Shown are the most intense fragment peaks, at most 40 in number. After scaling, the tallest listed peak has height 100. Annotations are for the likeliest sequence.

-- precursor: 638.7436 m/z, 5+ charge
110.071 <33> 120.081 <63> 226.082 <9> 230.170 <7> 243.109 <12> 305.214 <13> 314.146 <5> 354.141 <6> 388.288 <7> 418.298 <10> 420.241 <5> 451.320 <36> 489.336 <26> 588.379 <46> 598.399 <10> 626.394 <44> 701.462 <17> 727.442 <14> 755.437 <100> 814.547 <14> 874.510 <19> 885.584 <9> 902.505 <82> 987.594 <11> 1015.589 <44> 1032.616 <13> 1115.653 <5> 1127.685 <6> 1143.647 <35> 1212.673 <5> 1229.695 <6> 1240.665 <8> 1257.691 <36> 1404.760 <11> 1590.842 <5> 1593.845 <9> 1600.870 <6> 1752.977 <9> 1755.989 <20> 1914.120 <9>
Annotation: 451.32 y1 | 588.38 y2 | 701.46 y3 | 814.55 y4 | 885.58 y5 | 1127.69 y7 | 418.30 b1 | 489.34 b2 | 626.39 b3 | 755.44 b4 | 902.51 b5 | 1015.59 b6 | 1143.65 b7 | 1257.69 b8 | 1404.76 b9 | 1240.67 b8-NH3 | 598.40 a3 | 727.44 a4 | 874.51 a5 | 987.59 a6 | 1115.65 a7 | 1229.70 a8 | 243.11 internal QN | 314.15 internal NQA | 110.07 imm(H) | 120.08 imm(F) | 305.21 whole tag
Peptide call: [TMTpro]-LAHEFLQNFC[Carbamidomethyl]AGNQQNQALLHK[TMTpro] [99%]
Mods: a TMTpro tag on the N-terminus, carbamidomethylation on C10 and a TMTpro tag on K22; Molecular formula: C129[13C]14H223N37[15N]4O39S; Calculated monoisotopic mass: 3188.6799 Da; Observed mass: 3188.682 Da

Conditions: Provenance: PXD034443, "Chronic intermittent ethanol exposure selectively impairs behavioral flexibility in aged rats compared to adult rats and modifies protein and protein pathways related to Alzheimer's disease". Organism: Rattus norvegicus. Recorded for this sample: material: hippocampus; time: aged (70 weeks old at start); tmt mix: ethanol gavage and water gavage rats; fraction: 5. The digesting enzyme was trypsin. What were the spectra measured on? Q Exactive HF.